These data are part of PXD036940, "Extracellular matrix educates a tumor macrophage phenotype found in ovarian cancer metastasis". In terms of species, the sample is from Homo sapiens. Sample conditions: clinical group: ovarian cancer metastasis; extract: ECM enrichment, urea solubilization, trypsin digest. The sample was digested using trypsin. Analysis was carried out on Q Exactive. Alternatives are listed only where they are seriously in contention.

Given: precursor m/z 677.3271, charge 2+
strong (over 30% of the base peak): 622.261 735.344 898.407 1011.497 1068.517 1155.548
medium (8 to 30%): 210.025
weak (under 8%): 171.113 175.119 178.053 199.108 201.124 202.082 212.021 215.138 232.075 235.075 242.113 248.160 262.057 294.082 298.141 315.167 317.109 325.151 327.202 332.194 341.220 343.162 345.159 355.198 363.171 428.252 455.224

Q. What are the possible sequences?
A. TPSGLYLGTC(cam)ER
Estimated confidence: 0.99
Could also be: none close

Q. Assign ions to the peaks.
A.
171.113 a2
175.119 y1
199.108 b2
242.113 int(PSG)
315.167 a4
325.151 b4-H2O
343.162 b4
355.198 int(PSGL)
622.261 y5
735.344 y6
898.407 y7
1011.497 y8
1068.517 y9
1155.548 y10

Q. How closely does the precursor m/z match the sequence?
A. The m/z should be 677.3270 in theory, so the error is +0.1 ppm.

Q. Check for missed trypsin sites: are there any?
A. Zero missed sites.